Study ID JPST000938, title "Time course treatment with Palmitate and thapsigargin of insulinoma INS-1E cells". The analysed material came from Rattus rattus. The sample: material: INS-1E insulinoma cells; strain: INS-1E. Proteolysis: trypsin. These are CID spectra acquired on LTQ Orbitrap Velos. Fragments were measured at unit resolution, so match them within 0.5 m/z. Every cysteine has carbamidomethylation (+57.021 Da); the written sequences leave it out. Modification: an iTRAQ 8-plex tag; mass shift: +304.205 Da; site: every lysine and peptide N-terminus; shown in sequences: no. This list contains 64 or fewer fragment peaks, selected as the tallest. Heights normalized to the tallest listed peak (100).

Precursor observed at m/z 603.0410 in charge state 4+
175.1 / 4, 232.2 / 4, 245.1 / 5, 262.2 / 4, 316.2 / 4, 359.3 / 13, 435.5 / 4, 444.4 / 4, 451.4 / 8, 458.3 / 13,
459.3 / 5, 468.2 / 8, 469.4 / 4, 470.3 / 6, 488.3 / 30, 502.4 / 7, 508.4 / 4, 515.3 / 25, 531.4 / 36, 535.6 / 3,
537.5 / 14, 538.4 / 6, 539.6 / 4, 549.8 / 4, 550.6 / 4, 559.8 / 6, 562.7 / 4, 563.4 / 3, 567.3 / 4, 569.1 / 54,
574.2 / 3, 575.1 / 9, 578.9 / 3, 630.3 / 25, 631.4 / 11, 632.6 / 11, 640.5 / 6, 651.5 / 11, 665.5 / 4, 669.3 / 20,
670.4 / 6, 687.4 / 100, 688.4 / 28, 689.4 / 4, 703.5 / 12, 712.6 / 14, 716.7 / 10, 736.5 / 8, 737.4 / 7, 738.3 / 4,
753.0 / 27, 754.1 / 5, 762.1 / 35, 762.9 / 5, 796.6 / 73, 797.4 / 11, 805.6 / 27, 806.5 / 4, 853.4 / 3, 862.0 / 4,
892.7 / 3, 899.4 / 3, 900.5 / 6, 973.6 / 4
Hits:
- SSSGSEHSTDGSVSLGDGPVSR [99%]
PTMs: only the fixed ones
Elemental formula: C89[13C]7H157N30[15N]O41
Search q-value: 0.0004
Protein: La ribonucleoprotein 4 (Larp4, A0A8I6ABX4)
Residues: 377-398
Precursor neutral mass: 2408.135 Da
Residues the ladder does not order: S1-G11, P19-V20
Ion assignments:
| m/z | ion |
|---|---|
| 175.1 | y1 |
| 245.1 | y2-NH3 |
| 262.2 | y2 |
| 451.4 | a2 |
| 458.3 | y4 |
| 459.3 | y4 isotope |
| 515.3 | y5 |
| 537.5 | y11++ |
| 630.3 | y6 |
| 631.4 | y6 isotope |
| 687.4 | y7 |
| 688.4 | y7 isotope |
| 703.5 | b12-H2O++ |
| 712.6 | b12++ |
| 753.0 | b13-H2O++ |
| 762.1 | b13++ |
| 796.6 | b14-H2O++ |
| 805.6 | b14++ |
| 862.0 | b15++ |